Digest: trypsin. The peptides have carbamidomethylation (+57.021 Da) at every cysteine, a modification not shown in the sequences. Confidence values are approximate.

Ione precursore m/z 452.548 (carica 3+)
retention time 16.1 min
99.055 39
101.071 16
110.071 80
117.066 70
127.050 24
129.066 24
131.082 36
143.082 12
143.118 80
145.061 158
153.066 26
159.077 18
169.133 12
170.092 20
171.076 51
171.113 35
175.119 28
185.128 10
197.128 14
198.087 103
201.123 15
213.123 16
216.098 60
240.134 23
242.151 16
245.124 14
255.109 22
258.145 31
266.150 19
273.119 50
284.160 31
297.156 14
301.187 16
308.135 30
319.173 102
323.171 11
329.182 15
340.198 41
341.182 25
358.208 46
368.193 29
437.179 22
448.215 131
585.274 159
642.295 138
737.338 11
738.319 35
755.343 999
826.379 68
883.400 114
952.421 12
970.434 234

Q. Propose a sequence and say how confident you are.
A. GSAGLSGAP[Oxidation]GHEGSR - 90%

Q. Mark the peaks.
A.
755.34,y7
970.43,y10
585.27,y5
145.06,b2
642.30,y6
448.22,y4
883.40,y9
198.09,b3-18
319.17,y3
143.12,GL-28 internal
110.07,immonium H
117.07,a2
826.38,y8
216.10,b3
171.08,P[Oxidation]G internal
273.12,b4
131.08,SA-28 internal
171.11,GL internal
738.32,y7-17
258.15,GLS internal
308.14,P[Oxidation]GH internal
368.19,b5-18
175.12,y1
129.07,AG internal
127.05,b2-18
240.13,GLS-18 internal
255.11,b4-18
437.18,P[Oxidation]GHE internal
159.08,SA internal
101.07,AG-28 internal
242.15,AGL internal
329.18,SAGL internal
201.12,LS internal
245.12,y2-17
952.42,y10-18
143.08,P[Oxidation]G-28 internal
737.34,y7-18

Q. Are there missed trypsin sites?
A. No missed sites.

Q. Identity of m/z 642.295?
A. What appears at m/z 642.295 is y6, namely the last 6 residues (GHEGSR), charge 1+.